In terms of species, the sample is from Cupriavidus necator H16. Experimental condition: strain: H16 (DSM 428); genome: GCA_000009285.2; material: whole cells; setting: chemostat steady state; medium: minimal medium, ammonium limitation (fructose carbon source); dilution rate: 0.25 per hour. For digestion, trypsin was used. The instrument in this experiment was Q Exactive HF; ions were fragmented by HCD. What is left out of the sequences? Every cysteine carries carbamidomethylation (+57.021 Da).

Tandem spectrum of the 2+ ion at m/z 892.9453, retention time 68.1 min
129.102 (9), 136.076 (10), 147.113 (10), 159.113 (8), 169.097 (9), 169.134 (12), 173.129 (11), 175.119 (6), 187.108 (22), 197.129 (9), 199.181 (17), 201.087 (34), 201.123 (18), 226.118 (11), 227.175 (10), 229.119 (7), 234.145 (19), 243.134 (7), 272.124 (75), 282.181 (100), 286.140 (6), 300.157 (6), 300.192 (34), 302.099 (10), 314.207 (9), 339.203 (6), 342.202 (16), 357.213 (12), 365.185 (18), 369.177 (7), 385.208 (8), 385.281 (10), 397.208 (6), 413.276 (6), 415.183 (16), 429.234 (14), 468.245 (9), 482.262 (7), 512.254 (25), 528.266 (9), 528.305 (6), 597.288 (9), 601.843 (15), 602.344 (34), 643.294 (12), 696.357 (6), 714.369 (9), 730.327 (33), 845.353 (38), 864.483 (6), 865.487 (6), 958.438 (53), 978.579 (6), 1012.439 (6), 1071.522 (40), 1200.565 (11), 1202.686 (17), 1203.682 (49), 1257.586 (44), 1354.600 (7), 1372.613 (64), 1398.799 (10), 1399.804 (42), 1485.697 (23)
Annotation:
147.113	y1
234.145	y2
365.185	y3
512.254	y4
643.294	y5
730.327	y6
845.353	y7
958.438	y8
1071.522	y9
1200.565	y10
1257.586	y11
1372.613	y12
1485.697	y13
187.108	b2
300.192	b3
413.276	b4
528.305	b5
714.369	b7
129.102	y1-H2O
1354.600	y12-H2O
169.097	b2-H2O
282.181	b3-H2O
696.357	b7-H2O
159.113	a2
385.281	a4
173.129	internal SL-CO
199.181	internal LL-CO
201.123	internal SL
227.175	internal LL
229.119	internal LD
243.134	internal EI
286.140	internal LDG
300.157	internal GEI
302.099	internal DGE
314.207	internal SLL
342.202	internal LLD
415.183	internal LDGE
429.234	internal SLLD
Rank 1: VSLLDGEIIDSMFMSK
Probability correct: 99%
Elemental formula: C78H129N17O26S2 | Mass error: +1.4 ppm | Explained intensity: 64% | Cleavages seen: 14 of 15 | Protein: Isocitrate dehydrogenase [NADP] (icd2, Q0JZW1) | Residues: 216-231 | Order taken from the database: V1-S2
Probably mixed in: AEALPVPQLSAFDALLK, charge 2, m/z 892.00; its peaks: b2 201.087, b3 272.124, b4 385.208, b5 482.262, y8 864.483, y11 1202.686, y13 1398.799